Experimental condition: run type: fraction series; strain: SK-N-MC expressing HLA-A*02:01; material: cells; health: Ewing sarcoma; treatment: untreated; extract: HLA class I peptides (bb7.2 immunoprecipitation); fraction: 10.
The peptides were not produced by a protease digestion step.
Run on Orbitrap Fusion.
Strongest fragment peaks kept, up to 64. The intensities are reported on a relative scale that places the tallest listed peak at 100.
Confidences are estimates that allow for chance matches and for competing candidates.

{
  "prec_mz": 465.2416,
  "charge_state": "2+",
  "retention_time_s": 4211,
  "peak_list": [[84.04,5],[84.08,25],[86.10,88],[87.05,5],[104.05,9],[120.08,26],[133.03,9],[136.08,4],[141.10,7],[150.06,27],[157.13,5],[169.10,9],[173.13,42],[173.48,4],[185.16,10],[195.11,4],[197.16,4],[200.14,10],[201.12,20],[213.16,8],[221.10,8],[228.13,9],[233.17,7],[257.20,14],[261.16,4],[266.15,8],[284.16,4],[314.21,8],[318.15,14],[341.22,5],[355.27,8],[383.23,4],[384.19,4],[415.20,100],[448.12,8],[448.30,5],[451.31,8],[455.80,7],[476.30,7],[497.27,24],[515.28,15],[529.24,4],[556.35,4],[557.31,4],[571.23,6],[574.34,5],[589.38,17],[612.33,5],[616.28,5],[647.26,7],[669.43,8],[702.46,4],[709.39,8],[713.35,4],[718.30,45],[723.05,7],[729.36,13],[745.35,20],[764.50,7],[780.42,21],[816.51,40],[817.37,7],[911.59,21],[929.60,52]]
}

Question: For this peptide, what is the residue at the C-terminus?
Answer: M (methionine).

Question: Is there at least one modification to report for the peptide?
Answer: Negative.

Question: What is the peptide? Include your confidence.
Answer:
1. SLISNPPAM: very high, 99%

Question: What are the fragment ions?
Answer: 86.10: immonium L/I; 87.05: immonium N; 104.05: immonium M; 141.10: int PA-CO; 150.06: y1; 169.10: int PA; 173.13: a2; 195.11: int PP; 201.12: b2; 221.10: y2; 266.15: int PPA; 314.21: b3; 318.15: y3; 383.23: b4-H2O; 415.20: y4; 497.27: b5-H2O; 515.28: b5; 529.24: y5; 612.33: b6; 616.28: y6; 709.39: b7; 729.36: y7; 780.42: b8